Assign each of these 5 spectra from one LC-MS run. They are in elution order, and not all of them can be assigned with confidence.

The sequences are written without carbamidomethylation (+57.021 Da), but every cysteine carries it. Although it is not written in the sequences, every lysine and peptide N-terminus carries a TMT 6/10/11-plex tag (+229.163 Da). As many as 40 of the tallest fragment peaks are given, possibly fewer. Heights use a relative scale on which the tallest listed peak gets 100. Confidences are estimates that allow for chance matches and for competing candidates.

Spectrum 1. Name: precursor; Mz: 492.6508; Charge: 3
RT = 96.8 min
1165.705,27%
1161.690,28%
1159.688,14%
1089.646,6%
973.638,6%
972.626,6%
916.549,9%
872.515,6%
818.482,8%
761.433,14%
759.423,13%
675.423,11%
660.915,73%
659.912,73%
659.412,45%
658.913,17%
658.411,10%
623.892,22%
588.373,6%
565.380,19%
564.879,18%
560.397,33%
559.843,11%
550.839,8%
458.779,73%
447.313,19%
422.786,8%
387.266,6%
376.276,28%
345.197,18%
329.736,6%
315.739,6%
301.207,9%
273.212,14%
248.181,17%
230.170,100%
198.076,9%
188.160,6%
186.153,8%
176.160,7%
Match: no confident match

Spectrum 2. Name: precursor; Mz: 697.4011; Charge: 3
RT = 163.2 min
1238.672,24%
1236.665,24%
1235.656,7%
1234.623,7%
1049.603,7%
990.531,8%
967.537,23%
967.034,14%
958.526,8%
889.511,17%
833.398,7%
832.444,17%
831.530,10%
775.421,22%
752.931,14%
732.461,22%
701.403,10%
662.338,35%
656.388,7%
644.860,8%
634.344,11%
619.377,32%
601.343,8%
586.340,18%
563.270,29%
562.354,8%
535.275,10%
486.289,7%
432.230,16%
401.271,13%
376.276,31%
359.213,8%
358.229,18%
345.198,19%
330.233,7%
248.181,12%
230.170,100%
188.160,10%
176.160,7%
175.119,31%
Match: unknown

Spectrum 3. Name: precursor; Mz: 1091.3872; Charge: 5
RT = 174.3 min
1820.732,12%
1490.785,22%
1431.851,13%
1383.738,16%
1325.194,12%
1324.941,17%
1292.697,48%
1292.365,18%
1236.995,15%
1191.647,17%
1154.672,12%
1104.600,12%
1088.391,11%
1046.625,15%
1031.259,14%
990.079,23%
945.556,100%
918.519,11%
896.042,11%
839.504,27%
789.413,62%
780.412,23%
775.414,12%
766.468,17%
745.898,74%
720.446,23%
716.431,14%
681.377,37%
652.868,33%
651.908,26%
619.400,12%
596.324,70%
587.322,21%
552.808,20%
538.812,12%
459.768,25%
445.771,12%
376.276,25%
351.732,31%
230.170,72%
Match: KDSEWSLGESPAGGEEQDKQNANSQLSTLFVEKPQTGSVK with an M+1 precursor (fair)
Peak labels: 945.556 -> y7, 745.898 -> b9++, 230.170 -> intact tag, 596.324 -> b6++, 789.413 -> b10++, 1292.697 -> y30+++ isotope, 681.377 -> b8++, 652.868 -> b7++, 351.732 -> b2++, 839.504 -> y11++, 651.908 -> y8++, 459.768 -> b4++, 376.276 -> y1, 720.446 -> y5, 780.412 -> b10-H2O++, 990.079 -> y14++, 1490.785 -> b9, 587.322 -> b6-H2O++, 552.808 -> b5++, 1292.365 -> y30+++, 1191.647 -> b6, 1046.625 -> y15++, 1031.259 -> y22+++, 716.431 -> y9++, 1431.851 -> y9, 1104.600 -> b5, 619.400 -> y4, 896.042 -> y12++, 918.519 -> b4

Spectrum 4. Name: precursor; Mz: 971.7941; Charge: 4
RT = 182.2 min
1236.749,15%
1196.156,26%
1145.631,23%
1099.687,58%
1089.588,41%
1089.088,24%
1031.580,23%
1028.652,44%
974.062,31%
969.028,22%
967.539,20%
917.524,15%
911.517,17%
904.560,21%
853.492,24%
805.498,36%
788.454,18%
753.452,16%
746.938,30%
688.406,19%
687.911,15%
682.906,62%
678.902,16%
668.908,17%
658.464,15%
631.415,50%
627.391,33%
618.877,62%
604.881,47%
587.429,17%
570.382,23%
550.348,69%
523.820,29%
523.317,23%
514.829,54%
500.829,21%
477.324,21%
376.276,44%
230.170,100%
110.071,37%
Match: KALQEAHQQTLDDLQAEEDKVNTLTK with an M+1 precursor (good)
Elemental formula: C157[13C]16H288N40[15N]4O55
Theoretical neutral mass: 3882.1510 Da
Order not shown by the fragments: L3-E5, A16-E17, E18-D19, N22-L24
Peak labels: 230.170 -> intact tag, 550.348 -> b6++, 618.877 -> b7++, 682.906 -> b8++, 1099.687 -> b6, 514.829 -> b5++, 631.415 -> y7++, 376.276 -> y1, 1028.652 -> b5, 1089.588 -> y15++ isotope, 110.071 -> H immonium, 805.498 -> y5, 974.062 -> y13++, 746.938 -> b9++, 1196.156 -> y17++, 1089.088 -> y15++, 853.492 -> y11++, 1145.631 -> y16++, 1031.580 -> y14++, 969.028 -> b13++, 477.324 -> y2, 904.560 -> y6, 587.429 -> b1, 911.517 -> b12++, 753.452 -> y9++, 917.524 -> y12++, 658.464 -> b2, 1236.749 -> b7

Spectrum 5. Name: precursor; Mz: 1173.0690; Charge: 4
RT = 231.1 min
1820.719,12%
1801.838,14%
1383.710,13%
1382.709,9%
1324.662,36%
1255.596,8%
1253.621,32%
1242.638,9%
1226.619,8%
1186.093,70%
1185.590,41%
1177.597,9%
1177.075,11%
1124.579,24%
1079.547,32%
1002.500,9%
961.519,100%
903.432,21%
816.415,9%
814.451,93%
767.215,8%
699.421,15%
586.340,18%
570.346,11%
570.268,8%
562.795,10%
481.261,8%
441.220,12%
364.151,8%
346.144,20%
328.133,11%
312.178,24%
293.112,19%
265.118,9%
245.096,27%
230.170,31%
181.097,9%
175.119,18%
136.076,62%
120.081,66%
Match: LNEIDFYEAFMEEPM(+15.99)TIPDKPNSEEEIVSFVEEHR with an M+1 precursor (good)
Elemental formula: C203[13C]8H317N45[15N]2O69S2
Theoretical neutral mass: 4687.2392 Da
Protein: Calsequestrin-1 (Casq1, O09165)
Organism: Mus musculus
Order not shown by the fragments: L1-E3, F10-I17, P18-D19, K20-I27, S29-V31
Peak labels: 961.519 -> b6, 814.451 -> b5, 1186.093 -> y18++ isotope, 120.081 -> F immonium, 136.076 -> Y immonium, 1185.590 -> y18++, 1324.662 -> b9, 1079.547 -> y16++, 1253.621 -> b8, 230.170 -> intact tag, 245.096 -> internal-PM(+15.99), 1124.579 -> b7, 312.178 -> y2, 903.432 -> y7, 346.144 -> internal-PM(+15.99)T, 293.112 -> internal-YE, 586.340 -> b3, 175.119 -> y1, 699.421 -> b4, 441.220 -> y3, 328.133 -> internal-PM(+15.99)T-H2O, 570.346 -> internal-PDK, 1177.075 -> y18-NH3++, 1002.500 -> y8, 265.118 -> internal-YE-CO, 570.268 -> y4, 364.151 -> internal-YEA, 1226.619 -> y10-H2O

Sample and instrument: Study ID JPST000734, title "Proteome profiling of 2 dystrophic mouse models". This one is from Mus musculus. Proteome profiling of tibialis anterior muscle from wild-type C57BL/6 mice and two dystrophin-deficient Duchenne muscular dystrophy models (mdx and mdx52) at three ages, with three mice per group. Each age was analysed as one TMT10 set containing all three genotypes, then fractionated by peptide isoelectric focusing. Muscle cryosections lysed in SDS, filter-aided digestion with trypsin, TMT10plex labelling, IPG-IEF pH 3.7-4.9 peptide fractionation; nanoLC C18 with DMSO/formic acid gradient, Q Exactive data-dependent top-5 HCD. Recorded for this sample: strain: C57BL/6 background; material: tibialis anterior muscle; health: mixed: healthy and Duchenne muscular dystrophy models; time: 16 weeks of age; multiplexed genotypes: wild type, mdx, mdx52 (3 mice each). The digestion used trypsin. MS instrument: Q Exactive | fragmentation: HCD.